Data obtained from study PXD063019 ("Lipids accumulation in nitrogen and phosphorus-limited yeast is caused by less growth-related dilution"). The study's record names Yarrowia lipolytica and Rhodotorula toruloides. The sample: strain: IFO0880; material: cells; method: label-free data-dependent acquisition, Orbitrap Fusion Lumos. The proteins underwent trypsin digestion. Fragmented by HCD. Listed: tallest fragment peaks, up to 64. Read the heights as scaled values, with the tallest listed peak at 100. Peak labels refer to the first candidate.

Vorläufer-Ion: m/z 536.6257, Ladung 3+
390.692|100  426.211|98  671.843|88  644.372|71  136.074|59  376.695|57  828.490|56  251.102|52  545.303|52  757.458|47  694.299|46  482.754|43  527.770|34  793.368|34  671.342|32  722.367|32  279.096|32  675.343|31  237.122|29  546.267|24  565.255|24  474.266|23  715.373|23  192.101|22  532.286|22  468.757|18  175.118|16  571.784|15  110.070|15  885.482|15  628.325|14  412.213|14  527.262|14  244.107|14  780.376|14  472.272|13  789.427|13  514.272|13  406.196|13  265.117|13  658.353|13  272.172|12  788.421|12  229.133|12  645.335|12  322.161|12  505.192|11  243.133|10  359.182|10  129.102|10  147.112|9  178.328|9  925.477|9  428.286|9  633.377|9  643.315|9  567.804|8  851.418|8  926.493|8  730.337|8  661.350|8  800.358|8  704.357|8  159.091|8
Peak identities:
ion	m/z
y1	175.118
y4	474.266
y5	545.303
y6	644.372
y7	757.458
y8	828.490
b4	546.267
b5	643.315
b5²⁺	322.161
b6	780.376
b6²⁺	390.692
b7	851.418
b7²⁺	426.211
b8²⁺	482.754
b9²⁺	532.286
b10²⁺	567.804
IE internal	243.133
Imm-H	110.070
Imm-Y	136.074
Leading candidate: ERPYPHAIVAGIER
Confidence in the match: very strong
Competing matches: none
PTMs: none | Calculated monoisotopic mass: 1606.8580 Da | Intensity explained: 44% | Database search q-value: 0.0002 | Order not fixed by the main ion series: E1-Y4, G11-E13